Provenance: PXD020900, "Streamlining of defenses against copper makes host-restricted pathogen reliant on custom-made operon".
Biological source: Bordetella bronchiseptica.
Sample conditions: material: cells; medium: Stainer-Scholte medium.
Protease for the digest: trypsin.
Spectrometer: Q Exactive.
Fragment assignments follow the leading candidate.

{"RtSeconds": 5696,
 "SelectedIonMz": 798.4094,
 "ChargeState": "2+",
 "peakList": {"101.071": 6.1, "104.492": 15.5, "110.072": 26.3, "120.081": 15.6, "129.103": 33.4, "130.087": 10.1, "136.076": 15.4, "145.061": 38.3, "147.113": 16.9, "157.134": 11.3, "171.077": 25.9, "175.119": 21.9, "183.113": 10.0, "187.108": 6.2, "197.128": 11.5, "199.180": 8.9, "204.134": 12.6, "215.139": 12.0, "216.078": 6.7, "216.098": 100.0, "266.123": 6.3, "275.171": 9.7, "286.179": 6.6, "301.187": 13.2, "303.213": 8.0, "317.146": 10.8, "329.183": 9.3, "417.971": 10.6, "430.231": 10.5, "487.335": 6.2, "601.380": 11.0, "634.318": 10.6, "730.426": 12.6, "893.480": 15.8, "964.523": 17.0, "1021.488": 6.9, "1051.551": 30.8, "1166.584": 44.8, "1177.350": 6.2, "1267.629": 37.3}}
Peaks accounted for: 147.113 y1 +K, 303.213 y2 +R, 487.335 y4 +AI, 601.380 y5 +N, 730.426 y6 +E, 893.480 y7 +Y, 964.523 y8 +A, 1051.551 y9 +S, 1166.584 y10 +D, 1267.629 y11 +T, 634.318 y11++, 145.061 b2 +SG, 216.098 b3 +A, 329.183 b4 +L, 430.231 b5 +T, 129.103 y1-H2O, 130.087 y1-NH3, 301.187 a4, 197.128 int LT-H2O, 215.139 int LT, 136.076 Y immonium
Top candidate: SGALTDSAYENAIRK, high, 90%
Precursor mass error: +5.7 ppm | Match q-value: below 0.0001 | Organism: Bordetella bronchiseptica | Neutral mass: 1594.804 Da | Order taken from the database: S1-G2, A12-I13